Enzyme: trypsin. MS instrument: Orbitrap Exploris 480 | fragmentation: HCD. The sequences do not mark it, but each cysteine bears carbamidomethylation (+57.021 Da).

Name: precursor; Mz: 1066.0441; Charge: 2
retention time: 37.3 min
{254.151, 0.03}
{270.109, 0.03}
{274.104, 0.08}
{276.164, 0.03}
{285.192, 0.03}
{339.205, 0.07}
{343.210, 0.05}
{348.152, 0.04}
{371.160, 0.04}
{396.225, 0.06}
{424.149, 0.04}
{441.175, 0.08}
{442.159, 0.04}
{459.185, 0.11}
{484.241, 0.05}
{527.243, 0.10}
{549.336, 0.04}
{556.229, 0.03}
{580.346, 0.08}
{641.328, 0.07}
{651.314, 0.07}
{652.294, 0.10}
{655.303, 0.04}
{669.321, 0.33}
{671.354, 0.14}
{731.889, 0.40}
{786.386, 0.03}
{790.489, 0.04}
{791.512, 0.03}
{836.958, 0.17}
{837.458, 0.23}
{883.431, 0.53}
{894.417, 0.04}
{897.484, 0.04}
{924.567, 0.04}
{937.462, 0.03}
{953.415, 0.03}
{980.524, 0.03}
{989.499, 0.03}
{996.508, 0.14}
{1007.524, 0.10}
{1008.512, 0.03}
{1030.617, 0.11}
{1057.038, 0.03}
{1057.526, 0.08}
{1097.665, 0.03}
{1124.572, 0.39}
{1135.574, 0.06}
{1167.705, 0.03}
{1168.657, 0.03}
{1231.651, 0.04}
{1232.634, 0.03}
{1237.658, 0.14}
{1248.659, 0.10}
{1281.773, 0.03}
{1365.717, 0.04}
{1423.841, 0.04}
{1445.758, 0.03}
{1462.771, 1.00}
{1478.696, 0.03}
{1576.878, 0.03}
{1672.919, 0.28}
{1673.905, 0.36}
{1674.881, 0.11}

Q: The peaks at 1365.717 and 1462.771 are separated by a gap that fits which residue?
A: The gap amounts to 97.054; the matching residue is proline (P) at residue mass 97.053.

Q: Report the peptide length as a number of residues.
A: Peptide length = 20 residues.

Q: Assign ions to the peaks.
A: 276.164 -> y2, 671.354 -> y5, 786.386 -> y6, 883.431 -> y7, 996.508 -> y8, 1124.572 -> y10, 1237.658 -> y11, 1365.717 -> y12, 1462.771 -> y13, 731.889 -> y13(2+), 1672.919 -> y15, 836.958 -> y15(2+), 459.185 -> b5, 556.229 -> b6, 669.321 -> b7, 1007.524 -> b10, 1135.574 -> b12, 1248.659 -> b13, 1445.758 -> y13-NH3, 441.175 -> b5-H2O, 442.159 -> b5-NH3, 651.314 -> b7-H2O, 652.294 -> b7-NH3, 989.499 -> b10-H2O, 641.328 -> a7, 1057.038 -> p-H2O(2+), 1057.526 -> p-NH3(2+), 274.104 -> int(SGE), 339.205 -> int(LPQ), 371.160 -> int(SGEP), 396.225 -> int(PQLG), 549.336 -> int(PLPQL), 580.346 -> int(PQLGAL), 837.458 -> y15(2+)+i

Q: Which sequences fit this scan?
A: {"GQSGEPLPQLGALPDFTFTR": 0.99}

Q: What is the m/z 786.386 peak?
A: m/z: 786.386 | Ion: y6 | Description: the last 6 residues (DFTFTR), charge 1+

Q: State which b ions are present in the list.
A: b5, b6, b7, b10, b12 and b13.

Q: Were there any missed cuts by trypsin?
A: Count: 0.

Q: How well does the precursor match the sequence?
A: theoretical_mz=1066.0446; error=-0.4 ppm.